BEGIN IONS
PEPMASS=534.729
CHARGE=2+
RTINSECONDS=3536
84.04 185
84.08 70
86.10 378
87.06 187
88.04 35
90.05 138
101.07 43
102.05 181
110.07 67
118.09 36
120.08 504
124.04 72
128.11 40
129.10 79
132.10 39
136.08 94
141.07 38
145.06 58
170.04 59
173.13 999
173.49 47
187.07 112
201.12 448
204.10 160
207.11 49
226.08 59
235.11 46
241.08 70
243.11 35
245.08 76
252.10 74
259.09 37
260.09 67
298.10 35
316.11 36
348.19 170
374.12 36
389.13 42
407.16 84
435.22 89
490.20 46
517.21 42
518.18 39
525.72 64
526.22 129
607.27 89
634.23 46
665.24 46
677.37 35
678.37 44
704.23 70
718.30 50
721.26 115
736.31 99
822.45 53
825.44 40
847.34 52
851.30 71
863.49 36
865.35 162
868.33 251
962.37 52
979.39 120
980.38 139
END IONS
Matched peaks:
mz,ion
90.05,y1
204.10,y2
634.23,y6
721.26,y7
868.33,y8
201.12,b2
348.19,b3
435.22,b4
607.27,b6
736.31,b7
865.35,b8
979.39,b9
187.07,y2-17
316.11,y3-17
704.23,y7-17
851.30,y8-17
718.30,b7-18
847.34,b8-18
962.37,b9-17
173.13,a2
525.72,precursor-18^2+
526.22,precursor-17^2+
145.06,internal-SG
207.11,internal-FS-28
235.11,internal-FS
241.08,internal-EE-18
245.08,internal-DE
259.09,internal-EE
260.09,internal-SGD
374.12,internal-DEE
389.13,internal-SGDE
407.16,internal-FSGD
84.04,imm E-18
86.10,imm L/I
87.06,imm N
88.04,imm D
102.05,imm E
120.08,imm F
Candidate peptides:
1) SLFSGDEENA - very strong, 99%
PTMs: none; Formula: C44H65N11O20; Monoisotopic mass: 1067.4407 Da; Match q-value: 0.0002; Source protein: Programmed cell death protein 4 (PDCD4, Q53EL6); Protein positions: 22-31; Species: Homo sapiens; Observed mass: 1067.443 Da

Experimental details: The origin of the sample is Homo sapiens. Sample details: run type: fraction series; strain: SK-N-MC expressing HLA-A*02:01; material: cells; health: Ewing sarcoma; treatment: interferon gamma; dose: 100 IU/mL; time: 24 h; extract: HLA class I peptides (bb7.2 immunoprecipitation); fraction: 6. Protease digestion: not performed. Instrument = Orbitrap Fusion; fragmentation = HCD.